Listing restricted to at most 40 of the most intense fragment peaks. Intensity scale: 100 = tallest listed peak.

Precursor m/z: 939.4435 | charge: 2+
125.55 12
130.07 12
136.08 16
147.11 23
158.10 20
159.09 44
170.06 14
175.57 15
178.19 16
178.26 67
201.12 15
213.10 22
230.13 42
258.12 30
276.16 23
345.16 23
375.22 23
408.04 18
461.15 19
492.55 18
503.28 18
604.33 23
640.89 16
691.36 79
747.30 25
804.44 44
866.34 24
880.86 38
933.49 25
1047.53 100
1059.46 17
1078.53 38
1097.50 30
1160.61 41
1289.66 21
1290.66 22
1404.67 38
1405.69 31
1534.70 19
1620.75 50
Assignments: y1 147.11 | imm W 159.09 | internal-LS 201.12 | a2 230.13 | b2 258.12 | y2 276.16 | b3 345.16 | y3 375.22 | internal-SEDE 461.15 | y4 503.28 | y5 604.33 | y6 691.36 | y7 804.44 | y8 933.49 | y9 1047.53 | y10 1160.61 | y11 1289.66 | y11 iso1 1290.66 | y12 1404.67 | y14 1620.75
Leading candidate: WASEDEINELSTQVEK
How sure: confident
Elemental formula: C80H124N20O32
Calculated mass: 1876.8691 Da
Error: +1.8 ppm
Intensity explained: 60%
Bonds covered: 14 of 15

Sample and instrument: Sample conditions: organism: Saccharomyces cerevisiae. Proteolysis: trypsin. Fragmented by HCD.